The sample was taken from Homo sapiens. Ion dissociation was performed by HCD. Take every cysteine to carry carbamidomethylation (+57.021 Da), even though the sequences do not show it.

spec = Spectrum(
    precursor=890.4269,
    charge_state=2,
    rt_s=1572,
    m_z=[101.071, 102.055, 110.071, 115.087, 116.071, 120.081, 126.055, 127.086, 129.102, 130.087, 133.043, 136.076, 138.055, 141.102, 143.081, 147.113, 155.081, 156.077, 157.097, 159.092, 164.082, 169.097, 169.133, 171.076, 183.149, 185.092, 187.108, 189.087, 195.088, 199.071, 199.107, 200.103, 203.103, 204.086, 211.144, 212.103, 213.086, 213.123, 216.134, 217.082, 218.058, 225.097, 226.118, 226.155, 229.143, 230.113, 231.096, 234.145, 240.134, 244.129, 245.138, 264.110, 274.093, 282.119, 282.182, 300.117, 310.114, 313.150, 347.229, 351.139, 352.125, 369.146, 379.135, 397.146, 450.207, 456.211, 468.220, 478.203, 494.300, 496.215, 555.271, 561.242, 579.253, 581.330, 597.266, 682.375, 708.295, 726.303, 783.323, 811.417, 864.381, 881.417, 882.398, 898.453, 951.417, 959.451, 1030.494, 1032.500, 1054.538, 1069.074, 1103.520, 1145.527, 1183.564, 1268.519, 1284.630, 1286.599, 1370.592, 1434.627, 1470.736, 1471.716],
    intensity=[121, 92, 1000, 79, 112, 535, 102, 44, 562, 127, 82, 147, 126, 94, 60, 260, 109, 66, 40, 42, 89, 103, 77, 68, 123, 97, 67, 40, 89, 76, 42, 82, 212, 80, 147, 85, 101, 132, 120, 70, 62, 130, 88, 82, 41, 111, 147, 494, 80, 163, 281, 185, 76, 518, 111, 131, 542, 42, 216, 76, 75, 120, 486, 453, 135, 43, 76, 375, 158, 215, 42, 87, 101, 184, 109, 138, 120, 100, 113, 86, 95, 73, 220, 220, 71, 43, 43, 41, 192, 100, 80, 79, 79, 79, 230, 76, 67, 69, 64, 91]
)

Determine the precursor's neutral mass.
Result 1778.839 Da; calc: (m/z − 1.00728) × 2.

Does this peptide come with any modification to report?
Yes, it has deamidation on N1.

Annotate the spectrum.
imm. E = 102.055, imm. H = 110.071, imm. F = 120.081, y_1-H2O = 129.102, y_1-NH3 = 130.087, y_1 = 147.113, internal-GV = 157.097, internal-SV-H2O = 169.097, internal-TS-H2O = 171.076, internal-SV = 187.108, internal-TS = 189.087, internal-GH = 195.088, internal-SE-H2O = 199.071, internal-TE-CO = 203.103, internal-TE-H2O = 213.086, y_2-H2O = 216.134, internal-SE = 217.082, internal-HS = 225.097, internal-GVS-H2O = 226.118, internal-TE = 231.096, y_2 = 234.145, internal-GVS = 244.129, a_3 = 282.119, b_3 = 310.114, y_3 = 347.229, b_4-H2O = 379.135, b_4 = 397.146, a_5 = 468.220, b_5-H2O = 478.203, y_4 = 494.300, b_5 = 496.215, b_6-H2O = 579.253, y_5 = 581.330, b_6 = 597.266, y_6 = 682.375, b_7-H2O = 708.295, b_7 = 726.303, b_8 = 783.323, y_7 = 811.417, b_9-H2O = 864.381, p-H2O^2 = 881.417, b_9 = 882.398, y_8 = 898.453, b_10-H2O = 951.417, y_10 = 1054.538, y_12 = 1284.630, y_14 = 1470.736

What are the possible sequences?
#1 N[Deamidated]GHSVTEGVSETSFLSK	99%